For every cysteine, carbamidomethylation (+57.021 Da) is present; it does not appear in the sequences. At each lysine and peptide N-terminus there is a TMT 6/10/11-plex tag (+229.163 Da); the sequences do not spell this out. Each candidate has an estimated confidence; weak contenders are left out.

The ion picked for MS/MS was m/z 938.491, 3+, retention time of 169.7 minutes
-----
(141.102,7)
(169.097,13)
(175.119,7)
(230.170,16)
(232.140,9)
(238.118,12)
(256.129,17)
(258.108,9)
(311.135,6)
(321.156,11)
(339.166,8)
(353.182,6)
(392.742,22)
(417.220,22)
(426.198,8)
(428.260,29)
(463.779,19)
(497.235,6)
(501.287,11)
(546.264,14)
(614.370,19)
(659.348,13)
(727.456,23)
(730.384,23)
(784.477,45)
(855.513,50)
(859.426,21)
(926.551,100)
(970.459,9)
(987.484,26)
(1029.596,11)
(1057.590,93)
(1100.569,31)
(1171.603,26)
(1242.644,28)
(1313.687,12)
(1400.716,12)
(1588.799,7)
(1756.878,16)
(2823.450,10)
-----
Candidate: PSSLLGAAMPASTSAAALQEALENAGR
Estimated probability: 0.99
Modified residues: only the fixed ones | Formula: C116[13C]4H202N33[15N]O41S | Monoisotopic mass: 2812.4592 Da | Bonds covered: 21 of 26 | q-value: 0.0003 | Protein: Nuclear pore complex protein Nup155 (NUP155, O75694) | Measured neutral mass: 2812.451 Da
Interpreted peaks: internal-PA-CO (141.102) | internal-PA (169.097) | y1 (175.119) | whole tag (230.170) | y2 (232.140) | internal-PAS-H2O (238.118) | internal-PAS (256.129) | internal-QE (258.108) | y4 (417.220) | b3 (501.287) | y5 (546.264) | b4 (614.370) | y6 (659.348) | b5 (727.456) | y7 (730.384) | b6 (784.477) | b7 (855.513) | y8 (859.426) | b8 (926.551) | y9-NH3 (970.459) | y9 (987.484) | a9 (1029.596) | b9 (1057.590) | y10 (1100.569) | y11 (1171.603) | y12 (1242.644) | y13 (1313.687) | y14 (1400.716) | y16 (1588.799) | y18 (1756.878)

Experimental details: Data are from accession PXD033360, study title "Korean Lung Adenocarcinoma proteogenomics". The sample was sourced from Homo sapiens. Recorded for this sample: material: lung tissue; clinical group: never-smoker lung adenocarcinoma without EGFR or ALK alteration; extract: tryptic peptides, high-pH reversed-phase fraction, global proteome; fraction: 10. Proteins were proteolysed with trypsin. Instrument: Q Exactive, HCD.